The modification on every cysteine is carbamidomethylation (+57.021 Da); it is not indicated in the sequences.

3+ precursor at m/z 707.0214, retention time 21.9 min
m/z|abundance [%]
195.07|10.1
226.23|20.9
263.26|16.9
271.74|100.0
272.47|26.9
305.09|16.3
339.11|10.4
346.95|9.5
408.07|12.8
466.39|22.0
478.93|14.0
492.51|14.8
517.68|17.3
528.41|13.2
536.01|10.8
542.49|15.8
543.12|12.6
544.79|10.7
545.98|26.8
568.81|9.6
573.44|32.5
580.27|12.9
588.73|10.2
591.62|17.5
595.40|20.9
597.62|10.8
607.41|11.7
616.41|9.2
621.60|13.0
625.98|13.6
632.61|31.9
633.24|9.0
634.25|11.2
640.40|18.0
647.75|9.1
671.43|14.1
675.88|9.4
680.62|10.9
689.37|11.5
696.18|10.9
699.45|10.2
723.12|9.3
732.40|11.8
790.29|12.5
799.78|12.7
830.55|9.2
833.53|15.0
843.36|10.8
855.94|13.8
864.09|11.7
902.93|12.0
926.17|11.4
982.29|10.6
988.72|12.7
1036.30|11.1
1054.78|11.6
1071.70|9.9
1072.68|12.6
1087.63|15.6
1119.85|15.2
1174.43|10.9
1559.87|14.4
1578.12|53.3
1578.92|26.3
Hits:
* RDTTVVTGTTTTNNDPNRR (0.90)
Modifications: none
Formula: C83H143N31O34
Monoisotopic mass: 2118.0414 Da
Backbone bonds with an ion: 6 of 18
Protein: Uncharacterized protein (DR_2344, Q9RRY8)
Protein positions: 159-177
Organism: Deinococcus radiodurans
Precursor neutral mass: 2118.042 Da
Peak assignments: y4++ (271.74) | b9++ (466.39) | y4+ (542.49) | b5+ (573.44) | y5-NH3+ (640.40) | b14-H2O++ (723.12) | b8+ (830.55) | y18++ (982.29) | y9+ (1087.63) | b15-H2O+ (1559.87) | b15+ (1578.12) | b15+ M+1 (1578.92)

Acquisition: Cleavage enzyme: trypsin. Acquired with HCD fragmentation. The fragment scans are low resolution (about ±0.5 m/z).